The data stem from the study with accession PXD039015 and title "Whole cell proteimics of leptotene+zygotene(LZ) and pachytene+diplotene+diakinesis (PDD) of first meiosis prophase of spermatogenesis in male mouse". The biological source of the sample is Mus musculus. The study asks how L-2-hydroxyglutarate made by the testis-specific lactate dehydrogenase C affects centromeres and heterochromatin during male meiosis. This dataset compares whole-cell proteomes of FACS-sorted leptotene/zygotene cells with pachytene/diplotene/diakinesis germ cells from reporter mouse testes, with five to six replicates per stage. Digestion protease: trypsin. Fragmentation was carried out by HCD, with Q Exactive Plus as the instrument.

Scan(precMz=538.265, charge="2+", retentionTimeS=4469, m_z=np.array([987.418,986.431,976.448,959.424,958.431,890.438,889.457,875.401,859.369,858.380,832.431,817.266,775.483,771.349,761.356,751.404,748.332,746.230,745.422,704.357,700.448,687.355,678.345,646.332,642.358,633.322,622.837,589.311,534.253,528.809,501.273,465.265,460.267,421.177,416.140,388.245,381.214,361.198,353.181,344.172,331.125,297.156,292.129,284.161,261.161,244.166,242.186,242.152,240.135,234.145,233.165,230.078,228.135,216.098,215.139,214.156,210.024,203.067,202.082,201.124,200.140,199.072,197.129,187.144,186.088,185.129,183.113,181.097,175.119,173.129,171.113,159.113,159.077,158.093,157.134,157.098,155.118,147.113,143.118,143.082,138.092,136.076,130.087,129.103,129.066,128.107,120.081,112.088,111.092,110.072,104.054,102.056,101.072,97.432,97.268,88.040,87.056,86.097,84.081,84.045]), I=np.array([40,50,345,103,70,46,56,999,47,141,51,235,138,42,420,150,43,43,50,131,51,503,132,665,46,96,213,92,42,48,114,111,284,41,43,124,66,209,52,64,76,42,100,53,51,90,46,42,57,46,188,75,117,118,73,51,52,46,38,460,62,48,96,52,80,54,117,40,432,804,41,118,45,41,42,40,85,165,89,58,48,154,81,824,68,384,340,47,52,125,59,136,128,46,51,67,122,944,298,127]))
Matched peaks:
- 84.045: Imm-E-H2O
- 87.056: Imm-N
- 88.040: Imm-D
- 102.056: Imm-E
- 112.088: Imm-R-NH3
- 158.093: y1-NH3
- 173.129: a2
- 175.119: y1
- 183.113: b2-H2O
- 201.124: b2
- 297.156: b3-H2O
- 331.125: TND internal
- 344.172: y2-NH3
- 361.198: y2
- 416.140: NDGE internal
- 460.267: y3
- 589.311: y4
- 646.332: y5
- 761.356: y6
- 858.380: y7-NH3
- 875.401: y7
- 958.431: y8-H2O
- 959.424: y8-NH3
- 976.448: y8
Ranked matches: {"VTNDGEVWR": "near certain, 99%"}
PTMs: none
Molecular formula: C46H70N14O16
Theoretical neutral mass: 1074.5094 Da
Source protein: Tetratricopeptide repeat protein 27 (Ttc27, Q8CD92)
Taxon: Mus musculus
Measured neutral mass: 1074.515 Da
Residues the ladder does not order: none